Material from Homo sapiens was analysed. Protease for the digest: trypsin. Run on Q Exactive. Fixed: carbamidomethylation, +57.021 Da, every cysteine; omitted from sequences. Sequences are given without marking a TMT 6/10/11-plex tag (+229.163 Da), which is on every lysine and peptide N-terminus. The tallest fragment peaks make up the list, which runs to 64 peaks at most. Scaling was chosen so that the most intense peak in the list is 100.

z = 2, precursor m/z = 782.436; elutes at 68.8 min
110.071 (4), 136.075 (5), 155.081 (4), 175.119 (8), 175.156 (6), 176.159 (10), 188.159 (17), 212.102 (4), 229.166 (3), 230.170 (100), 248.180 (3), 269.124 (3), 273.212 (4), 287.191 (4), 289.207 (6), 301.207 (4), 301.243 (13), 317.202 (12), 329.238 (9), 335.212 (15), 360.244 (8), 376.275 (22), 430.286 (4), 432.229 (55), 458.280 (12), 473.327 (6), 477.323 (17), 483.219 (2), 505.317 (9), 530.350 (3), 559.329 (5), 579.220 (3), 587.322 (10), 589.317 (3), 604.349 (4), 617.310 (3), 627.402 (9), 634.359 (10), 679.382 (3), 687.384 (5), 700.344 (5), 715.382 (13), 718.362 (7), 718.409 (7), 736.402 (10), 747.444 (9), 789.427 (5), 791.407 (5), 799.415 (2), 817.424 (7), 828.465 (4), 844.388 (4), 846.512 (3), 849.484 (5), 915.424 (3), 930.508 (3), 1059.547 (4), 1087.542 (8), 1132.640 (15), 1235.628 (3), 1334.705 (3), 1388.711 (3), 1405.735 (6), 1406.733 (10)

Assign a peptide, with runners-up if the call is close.
1. VEEQLGSDTK: secure

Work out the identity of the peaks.
230.170 whole tag, 301.243 a1, 329.238 b1, 376.275 y1, 430.286 a2, 458.280 b2, 477.323 y2, 559.329 a3, 587.322 b3, 679.382 y4, 687.384 a4, 715.382 b4, 736.402 y5, 828.465 b5, 849.484 y6, 1059.547 a8, 1087.542 b8, 1235.628 y9

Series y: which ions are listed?
y1, y2, y4, y5, y6 and y9.